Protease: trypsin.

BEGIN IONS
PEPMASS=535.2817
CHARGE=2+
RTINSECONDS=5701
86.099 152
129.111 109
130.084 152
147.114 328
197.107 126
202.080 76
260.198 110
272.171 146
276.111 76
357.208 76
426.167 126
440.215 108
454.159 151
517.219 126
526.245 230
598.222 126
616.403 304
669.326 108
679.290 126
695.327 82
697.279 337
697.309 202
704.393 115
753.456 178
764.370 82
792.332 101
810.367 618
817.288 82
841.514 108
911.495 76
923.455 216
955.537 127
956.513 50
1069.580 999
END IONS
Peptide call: [Carbamidomethyl]-GDSHSGVIIK (confidence 65%); GD[Carbamidomethyl]SHSGVIIK (confidence 15%); GDSH[Carbamidomethyl]SGVIIK (confidence 5%)
Explained peaks for the first candidate:
  86.099 imm(L/I)
  130.084 y1-NH3
  147.114 y1
  202.080 a2
  260.198 y2
  454.159 b4
  598.222 b6
  616.403 y6
  679.290 b7-H2O
  697.279 b7
  753.456 y7
  810.367 b8
  923.455 b9
  955.537 y9